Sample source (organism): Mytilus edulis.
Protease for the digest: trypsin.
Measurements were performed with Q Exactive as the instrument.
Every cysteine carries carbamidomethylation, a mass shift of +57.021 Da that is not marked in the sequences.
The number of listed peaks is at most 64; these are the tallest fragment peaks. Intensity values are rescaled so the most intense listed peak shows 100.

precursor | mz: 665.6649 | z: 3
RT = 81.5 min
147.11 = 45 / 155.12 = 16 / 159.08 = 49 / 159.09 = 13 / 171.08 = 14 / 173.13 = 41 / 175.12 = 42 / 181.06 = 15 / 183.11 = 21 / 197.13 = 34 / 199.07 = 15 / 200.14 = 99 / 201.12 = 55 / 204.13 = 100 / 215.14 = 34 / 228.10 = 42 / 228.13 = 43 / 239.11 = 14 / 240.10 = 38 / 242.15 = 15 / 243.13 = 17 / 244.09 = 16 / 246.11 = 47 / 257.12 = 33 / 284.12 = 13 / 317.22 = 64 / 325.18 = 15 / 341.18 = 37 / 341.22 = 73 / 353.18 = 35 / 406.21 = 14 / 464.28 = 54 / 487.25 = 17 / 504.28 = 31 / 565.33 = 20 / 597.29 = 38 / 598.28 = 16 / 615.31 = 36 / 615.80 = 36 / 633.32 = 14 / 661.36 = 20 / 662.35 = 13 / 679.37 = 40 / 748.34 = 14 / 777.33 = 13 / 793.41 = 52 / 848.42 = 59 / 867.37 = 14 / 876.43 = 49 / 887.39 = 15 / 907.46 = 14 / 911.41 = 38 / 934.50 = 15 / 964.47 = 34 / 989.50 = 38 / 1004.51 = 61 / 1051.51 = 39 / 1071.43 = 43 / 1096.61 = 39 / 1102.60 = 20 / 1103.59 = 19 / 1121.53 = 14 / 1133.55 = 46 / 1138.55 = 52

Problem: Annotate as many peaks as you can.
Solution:
147.11  y1+ +K
204.13  y2+ +G
317.22  y3+ +L
464.28  y4+ +F
565.33  y5+ +T
679.37  y6+ +N
793.41  y7+ +N
907.46  y8+ +N
964.47  y9+ +G
1051.51  y10+ +S
1138.55  y11+ +S
159.08  b2+ +SA
246.11  b3+ +S
487.25  b5+ +LQ
615.31  b6+ +Q
661.36  y6-H2O+
662.35  y6-NH3+
1121.53  y11-NH3+
228.10  b3-H2O+
341.18  b4-H2O+
597.29  b6-H2O+
598.28  b6-NH3+

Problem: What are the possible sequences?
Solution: SASLQQIESSGNNNTFLGK
Probability correct: 0.99

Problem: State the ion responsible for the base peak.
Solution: The m/z 204.13 peak is y2+, meaning the last 2 residues (GK), charge 1+.

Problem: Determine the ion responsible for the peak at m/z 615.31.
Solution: It is b6+ at m/z 615.31: the first 6 residues (SASLQQ), charge 1+.

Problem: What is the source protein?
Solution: Signal recognition particle receptor subunit beta (MEDL_28943, A0A8S3S250), residues 193 to 211.